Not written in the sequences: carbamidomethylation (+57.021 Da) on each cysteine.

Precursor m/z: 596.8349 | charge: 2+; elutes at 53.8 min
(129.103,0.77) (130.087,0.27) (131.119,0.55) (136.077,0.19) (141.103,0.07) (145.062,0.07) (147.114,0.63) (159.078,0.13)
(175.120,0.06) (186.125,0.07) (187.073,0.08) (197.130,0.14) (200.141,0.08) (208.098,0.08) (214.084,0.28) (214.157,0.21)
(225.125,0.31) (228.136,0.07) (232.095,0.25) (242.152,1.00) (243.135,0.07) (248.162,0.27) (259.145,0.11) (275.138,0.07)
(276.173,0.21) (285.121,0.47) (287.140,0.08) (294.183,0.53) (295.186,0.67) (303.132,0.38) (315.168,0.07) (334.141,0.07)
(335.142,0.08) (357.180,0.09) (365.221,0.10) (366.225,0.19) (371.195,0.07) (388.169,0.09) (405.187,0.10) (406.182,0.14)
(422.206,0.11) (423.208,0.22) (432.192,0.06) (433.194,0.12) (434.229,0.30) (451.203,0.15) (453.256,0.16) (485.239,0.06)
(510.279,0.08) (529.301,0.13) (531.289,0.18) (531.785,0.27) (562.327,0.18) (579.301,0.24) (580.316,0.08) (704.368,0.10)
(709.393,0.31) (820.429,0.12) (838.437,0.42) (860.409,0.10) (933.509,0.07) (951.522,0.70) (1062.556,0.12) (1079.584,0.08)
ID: IQIEFKGETK (99%)
Formula: C54H89N13O17 | Backbone bonds with an ion: 8 of 9 | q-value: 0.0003
Explained peaks: [(147.114, "y1"), (248.162, "y2"), (434.229, "y4"), (562.327, "y5"), (709.393, "y6"), (838.437, "y7"), (951.522, "y8"), (1079.584, "y9"), (242.152, "b2"), (129.103, "y1-H2O"), (130.087, "y1-NH3"), (820.429, "y7-H2O"), (933.509, "y8-H2O"), (1062.556, "y9-NH3"), (531.289, "y9-H2O²⁺"), (531.785, "y9-NH3²⁺"), (225.125, "b2-NH3"), (214.157, "a2"), (159.078, "internal GE-CO"), (186.125, "internal KG"), (187.073, "internal GE"), (243.135, "internal IE"), (276.173, "internal FK"), (315.168, "internal KGE"), (371.195, "internal QIE")]

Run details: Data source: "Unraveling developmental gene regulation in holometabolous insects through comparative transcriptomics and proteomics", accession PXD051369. The sample was obtained from Bombyx mori. Conditions of this sample: material: whole animal; time: egg, freshly laid (white); stage: egg. Protease: trypsin. Precursors were fragmented using HCD; instrument: Orbitrap Exploris 480.